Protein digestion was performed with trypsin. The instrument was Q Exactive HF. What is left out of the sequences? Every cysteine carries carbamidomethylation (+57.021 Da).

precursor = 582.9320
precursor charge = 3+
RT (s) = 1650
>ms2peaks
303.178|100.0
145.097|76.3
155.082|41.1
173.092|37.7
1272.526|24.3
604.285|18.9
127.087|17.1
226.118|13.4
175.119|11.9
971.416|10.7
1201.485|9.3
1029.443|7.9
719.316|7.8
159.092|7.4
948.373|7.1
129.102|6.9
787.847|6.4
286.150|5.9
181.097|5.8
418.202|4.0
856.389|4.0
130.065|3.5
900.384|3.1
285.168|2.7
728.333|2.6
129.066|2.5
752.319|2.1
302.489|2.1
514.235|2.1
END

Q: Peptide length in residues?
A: Its length is 16 residues.

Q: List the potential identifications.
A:
- ATAGDNRLGGDDWDQR	99%

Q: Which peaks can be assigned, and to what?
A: 129.066 (internal AG), 145.097 (a2+), 155.082 (b2-H2O+), 159.092 (imm. W), 173.092 (b2+), 175.119 (y1+), 226.118 (b3-H2O+), 285.168 (y2-H2O+), 286.150 (y2-NH3+), 303.178 (y2+), 418.202 (y3+), 604.285 (y4+), 719.316 (y5+), 752.319 (y13++), 787.847 (y14++), 948.373 (y8+)

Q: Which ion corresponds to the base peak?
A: m/z 303.178 is labelled y2+, which refers to the last 2 residues (QR), charge 1+.

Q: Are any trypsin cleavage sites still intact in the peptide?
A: Yes, 1: after R7.

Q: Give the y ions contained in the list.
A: y1, y2, y3, y4, y5, y8, y13 and y14.